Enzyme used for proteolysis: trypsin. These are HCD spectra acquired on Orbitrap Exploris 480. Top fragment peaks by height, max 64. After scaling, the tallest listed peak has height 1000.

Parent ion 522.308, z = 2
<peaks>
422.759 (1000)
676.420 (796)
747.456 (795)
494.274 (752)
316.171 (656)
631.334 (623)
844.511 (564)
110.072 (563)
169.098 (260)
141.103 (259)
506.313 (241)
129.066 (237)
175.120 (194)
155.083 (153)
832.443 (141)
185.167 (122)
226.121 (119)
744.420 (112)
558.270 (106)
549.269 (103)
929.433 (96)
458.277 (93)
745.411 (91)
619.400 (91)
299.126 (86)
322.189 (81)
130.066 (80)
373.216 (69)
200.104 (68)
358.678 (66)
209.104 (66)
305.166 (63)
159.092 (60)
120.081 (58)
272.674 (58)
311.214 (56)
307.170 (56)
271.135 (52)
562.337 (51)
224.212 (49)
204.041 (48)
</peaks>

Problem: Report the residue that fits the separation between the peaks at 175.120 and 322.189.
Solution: The spacing comes out at 147.069. That corresponds to phenylalanine (F), residue mass 147.068.

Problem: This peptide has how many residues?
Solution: 11 residues.

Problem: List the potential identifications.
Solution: AGAPAGLALFR (secure, 99%)

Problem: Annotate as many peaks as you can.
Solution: 120.081 imm(F) | 129.066 b2 | 141.103 internal AP-CO | 169.098 internal AP | 175.120 y1 | 200.104 b3 | 226.121 internal GAP | 305.166 y2-NH3 | 322.189 y2 | 422.759 y8++ | 458.277 y9++ | 506.313 y4 | 619.400 y5 | 676.420 y6 | 747.456 y7 | 844.511 y8

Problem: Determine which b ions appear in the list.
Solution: b2 and b3.

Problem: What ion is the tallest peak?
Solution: m/z 422.759, ion y8++, the last 8 residues (PAGLALFR), charge 2+.

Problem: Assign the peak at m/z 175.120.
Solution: The peak at m/z 175.120 belongs to y1, i.e. the last residue (R), charge 1+.